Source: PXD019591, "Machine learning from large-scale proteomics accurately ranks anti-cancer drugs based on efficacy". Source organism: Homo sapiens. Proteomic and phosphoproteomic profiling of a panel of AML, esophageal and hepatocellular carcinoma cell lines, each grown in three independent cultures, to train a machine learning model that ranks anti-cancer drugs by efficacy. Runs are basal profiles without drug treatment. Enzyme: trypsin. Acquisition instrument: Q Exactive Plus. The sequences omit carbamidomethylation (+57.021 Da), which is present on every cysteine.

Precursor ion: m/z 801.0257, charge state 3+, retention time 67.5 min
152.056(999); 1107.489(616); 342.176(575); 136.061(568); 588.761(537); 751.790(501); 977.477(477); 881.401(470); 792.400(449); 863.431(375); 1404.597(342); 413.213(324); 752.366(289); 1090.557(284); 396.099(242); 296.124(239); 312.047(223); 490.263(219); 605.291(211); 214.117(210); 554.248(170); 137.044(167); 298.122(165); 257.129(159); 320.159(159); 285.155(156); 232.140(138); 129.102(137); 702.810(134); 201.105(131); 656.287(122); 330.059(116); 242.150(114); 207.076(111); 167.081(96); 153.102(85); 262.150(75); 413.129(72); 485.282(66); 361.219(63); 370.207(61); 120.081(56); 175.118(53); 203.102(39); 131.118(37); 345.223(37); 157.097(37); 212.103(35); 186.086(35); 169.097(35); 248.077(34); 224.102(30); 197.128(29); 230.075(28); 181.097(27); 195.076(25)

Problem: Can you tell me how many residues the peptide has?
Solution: Its length is 20 residues.

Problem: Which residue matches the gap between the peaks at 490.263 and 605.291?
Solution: The observed gap, 115.028, agrees with the residue mass of aspartate (D), 115.027.

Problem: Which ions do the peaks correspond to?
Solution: 175.118 (y1 +R) | 262.150 (y2 +S) | 361.219 (y3 +V) | 490.263 (y4 +E) | 605.291 (y5 +D) | 752.366 (y6 +F) | 881.401 (y7 +E) | 1107.489 (y9 +PE) | 554.248 (y9++) | 751.790 (y12++ +PMS(+79.97)) | 242.150 (b2 +LQ) | 588.761 (y10-H3PO4++) | 1404.597 (y12-H3PO4) | 702.810 (y12-H3PO4++) | 656.287 (b6-NH3) | 396.099 (PMS(+79.97) internal) | 120.081 (imm F)

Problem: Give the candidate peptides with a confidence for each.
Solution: LQTTDNLLPMS(+79.97)PEEFDEVSR (near certain)

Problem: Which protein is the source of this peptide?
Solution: Signal transducer and activator of transcription 1-alpha/beta (STAT1, P42224), residues 717 to 736.

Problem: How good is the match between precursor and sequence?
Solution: The calculated m/z comes out at 801.0258, for an error of -0.1 ppm.

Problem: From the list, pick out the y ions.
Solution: y1, y2, y3, y4, y5, y6, y7, y9 and y12.